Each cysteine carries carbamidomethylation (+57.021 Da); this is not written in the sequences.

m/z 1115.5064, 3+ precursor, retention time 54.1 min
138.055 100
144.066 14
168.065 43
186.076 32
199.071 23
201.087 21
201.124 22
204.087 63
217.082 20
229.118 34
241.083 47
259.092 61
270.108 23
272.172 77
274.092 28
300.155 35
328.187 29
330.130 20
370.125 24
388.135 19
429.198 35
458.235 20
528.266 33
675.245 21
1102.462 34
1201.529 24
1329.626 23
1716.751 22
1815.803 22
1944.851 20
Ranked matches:
  ASEEEEVVEAEVVEVEEEKVQEEEEGEPR [0.90]
Monoisotopic mass: 3343.4951 Da
Cleavages seen: 8 of 28
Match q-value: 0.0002
Protein: Serpin family A member 10 (SERPINA10, A0A5F5Q4D2)
Residues: 71-99
Taxon: Equus caballus
Residues the ladder does not order: A1-E6, V7-V13, E14-V15, Q21-E25, G26-E27, P28-R29
Assigned peaks: 270.108 = b3-H2O, 272.172 = y2, 300.155 = int(VEA), 328.187 = int(EVV), 330.130 = int(EAE), 370.125 = int(EEE-H2O), 388.135 = int(EEE), 429.198 = int(VEAE), 458.235 = y4, 675.245 = b6, 1102.462 = y9, 1201.529 = y10, 1329.626 = y11, 1716.751 = y14, 1944.851 = y16

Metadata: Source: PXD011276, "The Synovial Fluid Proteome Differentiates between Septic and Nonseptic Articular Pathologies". The analysed material came from Equus caballus. Peptides were generated by digestion with trypsin. Analysis was carried out on Q Exactive.